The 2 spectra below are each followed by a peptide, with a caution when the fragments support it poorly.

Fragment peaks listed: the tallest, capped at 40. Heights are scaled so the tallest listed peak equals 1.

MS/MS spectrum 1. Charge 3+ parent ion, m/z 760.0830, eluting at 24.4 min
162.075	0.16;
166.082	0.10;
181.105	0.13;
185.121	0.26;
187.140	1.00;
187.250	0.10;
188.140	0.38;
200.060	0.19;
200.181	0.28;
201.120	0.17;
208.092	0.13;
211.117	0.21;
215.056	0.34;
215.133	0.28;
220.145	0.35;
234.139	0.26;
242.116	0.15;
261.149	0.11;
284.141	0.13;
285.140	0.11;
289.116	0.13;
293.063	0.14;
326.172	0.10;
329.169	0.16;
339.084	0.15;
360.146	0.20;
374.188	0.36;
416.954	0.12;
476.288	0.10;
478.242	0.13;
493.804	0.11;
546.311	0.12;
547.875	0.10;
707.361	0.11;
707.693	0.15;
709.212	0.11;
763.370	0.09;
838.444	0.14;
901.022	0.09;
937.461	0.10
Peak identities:
234.14,y2+ +SK
546.31,y6+
901.02,y19++
215.13,b2+ +TL
187.14,a2+
Top hit: TLFDPVSFAKDLLAGGVAAAVSK isolated at M+1
Probability correct: 60%

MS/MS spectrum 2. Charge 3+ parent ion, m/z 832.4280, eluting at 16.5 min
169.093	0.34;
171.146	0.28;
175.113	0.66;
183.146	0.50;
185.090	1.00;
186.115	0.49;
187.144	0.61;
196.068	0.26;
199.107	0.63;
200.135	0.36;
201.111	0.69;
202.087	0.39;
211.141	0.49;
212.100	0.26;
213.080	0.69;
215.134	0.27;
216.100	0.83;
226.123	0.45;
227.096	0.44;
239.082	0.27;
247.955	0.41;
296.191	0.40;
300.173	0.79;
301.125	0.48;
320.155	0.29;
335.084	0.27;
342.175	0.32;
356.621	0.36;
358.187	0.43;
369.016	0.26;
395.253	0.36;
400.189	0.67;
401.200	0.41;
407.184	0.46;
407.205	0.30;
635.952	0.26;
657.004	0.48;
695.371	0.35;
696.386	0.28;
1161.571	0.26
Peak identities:
175.11,y1+ +R
1161.57,y10+
301.13,b2+ +YH
400.19,b3+ +V
695.37,b6+ +PVV
696.39,b6+ isotope
Top hit: YHVPVVVVPEGSASDTQ[+0.9840]EQAILR
Probability correct: 25%
Other possibilities: YHVPVVVVPEGSASDTQEQ[+0.9840]AILR 20%; YHVPVVVVPEGSASDTQEQAILR isolated at M+1 10%

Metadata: Sample conditions: treatment: dexamethasone. The protein sample was treated with trypsin for digestion. Fragmentation by CID.